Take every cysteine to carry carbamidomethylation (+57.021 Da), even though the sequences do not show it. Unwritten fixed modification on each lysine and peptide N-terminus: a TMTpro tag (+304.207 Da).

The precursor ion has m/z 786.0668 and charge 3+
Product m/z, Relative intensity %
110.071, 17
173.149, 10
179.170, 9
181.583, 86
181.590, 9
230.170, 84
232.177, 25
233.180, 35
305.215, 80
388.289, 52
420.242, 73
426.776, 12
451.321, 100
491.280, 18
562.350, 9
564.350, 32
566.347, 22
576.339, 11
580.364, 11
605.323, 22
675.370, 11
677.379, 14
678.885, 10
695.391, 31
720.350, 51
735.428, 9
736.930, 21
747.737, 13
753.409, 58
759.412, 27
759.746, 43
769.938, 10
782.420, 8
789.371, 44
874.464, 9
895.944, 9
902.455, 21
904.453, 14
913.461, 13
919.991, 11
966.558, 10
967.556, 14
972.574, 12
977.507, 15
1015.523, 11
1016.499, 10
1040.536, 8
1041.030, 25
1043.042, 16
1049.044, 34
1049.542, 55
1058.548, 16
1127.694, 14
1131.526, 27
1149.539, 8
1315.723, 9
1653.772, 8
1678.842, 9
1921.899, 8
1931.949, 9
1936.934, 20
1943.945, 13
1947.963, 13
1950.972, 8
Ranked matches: {"DANDS(ph)INDKEDK": "almost certain, 99%"}
PTMs: phosphorylation on S5
Calculated monoisotopic mass: 2355.1777 Da
Error: +0.4 ppm
Matched intensity: 45%
Backbone bonds with an ion: 10 of 11
Source protein: RNA helicase (PF3D7_0527900, A0A5K1K8X8)
Residues: 70-81
Species: Plasmodium falciparum
Measured neutral mass: 2355.179 Da
Residues whose order the peaks leave open: N7-D8
Ion assignments: 305.215 -> cleaved tag; 420.242 -> b1; 451.321 -> y1; 491.280 -> b2; 562.350 -> internal-KE; 564.350 -> y4 2+; 566.347 -> y2; 605.323 -> b3; 677.379 -> y3-H2O; 678.885 -> y6 2+; 695.391 -> y3; 720.350 -> b4; 735.428 -> y7 2+; 753.409 -> precursor-H3PO4 3+; 769.938 -> y8-H3PO4 2+; 782.420 -> b9-H3PO4 2+; 789.371 -> b5-H3PO4; 902.455 -> b6-H3PO4; 904.453 -> b11-H3PO4 2+; 919.991 -> y11-H3PO4 2+; 1016.499 -> b7-H3PO4; 1127.694 -> y4; 1131.526 -> b8-H3PO4

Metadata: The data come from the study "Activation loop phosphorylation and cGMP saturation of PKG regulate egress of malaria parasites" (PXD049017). Origin (species): Plasmodium falciparum 3D7. Sample details: strain: 3D7; material: schizonts; treatment: compound 2 for 2 h then washout for 15 min; extract: phosphopeptides (SMOAC TiO2 and Fe-NTA), high pH reversed-phase fraction; tmt mix: PKG-GFP control, pkg T695A and pkg T695E lines (rapamycin treated), 3 biological x 2 technical replicates; fraction: 4. Proteolysis was carried out with trypsin. Spectra from Orbitrap Eclipse, fragmentation method HCD.